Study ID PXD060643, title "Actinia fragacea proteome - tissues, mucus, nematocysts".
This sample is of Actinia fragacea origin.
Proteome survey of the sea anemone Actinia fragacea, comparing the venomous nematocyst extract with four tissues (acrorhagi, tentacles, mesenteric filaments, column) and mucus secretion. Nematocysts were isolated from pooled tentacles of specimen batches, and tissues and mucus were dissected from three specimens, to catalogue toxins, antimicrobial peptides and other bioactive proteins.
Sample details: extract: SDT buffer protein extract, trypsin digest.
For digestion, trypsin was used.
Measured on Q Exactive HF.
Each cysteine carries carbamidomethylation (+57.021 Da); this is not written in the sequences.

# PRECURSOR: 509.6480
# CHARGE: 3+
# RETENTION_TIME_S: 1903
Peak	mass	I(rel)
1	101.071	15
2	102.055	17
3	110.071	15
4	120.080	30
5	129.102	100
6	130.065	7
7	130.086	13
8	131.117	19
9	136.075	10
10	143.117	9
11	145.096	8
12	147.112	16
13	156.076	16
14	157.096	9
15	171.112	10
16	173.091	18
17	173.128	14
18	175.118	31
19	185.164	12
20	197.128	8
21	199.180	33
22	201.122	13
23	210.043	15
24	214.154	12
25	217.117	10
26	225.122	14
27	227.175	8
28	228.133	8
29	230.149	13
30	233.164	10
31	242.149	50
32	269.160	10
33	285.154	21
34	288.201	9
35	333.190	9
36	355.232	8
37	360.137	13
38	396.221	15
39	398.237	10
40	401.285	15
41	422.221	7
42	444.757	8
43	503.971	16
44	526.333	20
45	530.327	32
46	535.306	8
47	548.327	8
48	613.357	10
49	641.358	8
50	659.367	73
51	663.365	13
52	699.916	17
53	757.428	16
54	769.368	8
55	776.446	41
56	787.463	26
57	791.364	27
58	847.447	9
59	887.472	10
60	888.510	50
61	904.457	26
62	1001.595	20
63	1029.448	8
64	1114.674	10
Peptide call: KGVQLITKEELIR - 99%
Formula: C68H123N19O20 | Error: +2.0 ppm | Matched intensity: 38% | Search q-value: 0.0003 | Precursor neutral mass: 1525.922 Da
Fragment matches: {"y1": 175.118, "y2": 288.201, "y3": 401.285, "y4": 530.327, "y5": 659.367, "y6": 787.463, "y7": 888.510, "y7^2": 444.757, "y8": 1001.595, "y9": 1114.674, "y12^2": 699.916, "b5": 526.333, "y5-H2O": 641.358, "y10-NH3^2": 613.357, "b4-NH3": 396.221, "prec-NH3^3": 503.971, "internal-GVQ": 285.154, "internal-QLI": 355.232, "internal-GVQL": 398.237, "imm. Q": 101.071, "imm. E": 102.055}